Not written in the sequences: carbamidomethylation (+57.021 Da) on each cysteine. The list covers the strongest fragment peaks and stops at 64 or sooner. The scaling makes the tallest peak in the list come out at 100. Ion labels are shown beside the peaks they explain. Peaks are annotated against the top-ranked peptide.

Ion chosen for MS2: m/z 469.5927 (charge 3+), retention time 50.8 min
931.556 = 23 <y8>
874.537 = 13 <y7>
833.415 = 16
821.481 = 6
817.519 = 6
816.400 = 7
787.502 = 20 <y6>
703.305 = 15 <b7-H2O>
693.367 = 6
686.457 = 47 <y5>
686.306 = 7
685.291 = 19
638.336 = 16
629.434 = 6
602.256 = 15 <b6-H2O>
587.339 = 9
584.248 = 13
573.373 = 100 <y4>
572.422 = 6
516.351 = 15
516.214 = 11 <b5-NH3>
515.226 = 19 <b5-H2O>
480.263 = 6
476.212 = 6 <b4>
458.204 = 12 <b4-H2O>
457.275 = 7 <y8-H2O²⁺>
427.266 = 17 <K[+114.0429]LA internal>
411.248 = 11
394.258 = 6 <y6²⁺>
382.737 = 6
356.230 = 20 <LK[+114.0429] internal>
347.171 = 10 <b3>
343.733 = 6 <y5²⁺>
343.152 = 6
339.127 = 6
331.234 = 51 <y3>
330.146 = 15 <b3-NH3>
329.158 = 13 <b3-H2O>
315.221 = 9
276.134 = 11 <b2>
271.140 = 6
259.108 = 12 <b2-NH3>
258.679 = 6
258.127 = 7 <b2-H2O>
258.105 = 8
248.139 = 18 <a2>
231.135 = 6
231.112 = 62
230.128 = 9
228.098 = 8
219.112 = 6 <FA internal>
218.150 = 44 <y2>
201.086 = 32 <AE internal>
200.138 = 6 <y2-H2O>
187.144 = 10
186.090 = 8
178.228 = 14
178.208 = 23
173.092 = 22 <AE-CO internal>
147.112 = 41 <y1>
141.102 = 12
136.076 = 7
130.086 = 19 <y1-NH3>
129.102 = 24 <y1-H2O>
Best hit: QFAEGSTLK[+114.0429]LAK
Match confidence: almost certain
PTMs: a diglycine remnant of ubiquitin on K9
Formula: C62H103N17O20
Calculated monoisotopic mass: 1405.7565 Da
Intensity explained: 65%
Backbone bonds with an ion: 10 of 11
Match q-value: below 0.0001

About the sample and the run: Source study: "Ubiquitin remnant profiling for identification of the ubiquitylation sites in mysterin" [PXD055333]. The sample was sourced from Homo sapiens. Experimental condition: strain: HEK293T; material: cells; genotype: mysterin RING finger mutant (H4014N) overexpression; extract: K-ε-GG ubiquitin remnant peptide enrichment. The digest was prepared with trypsin. The instrument in this experiment was Orbitrap Fusion Lumos; ions were fragmented by HCD.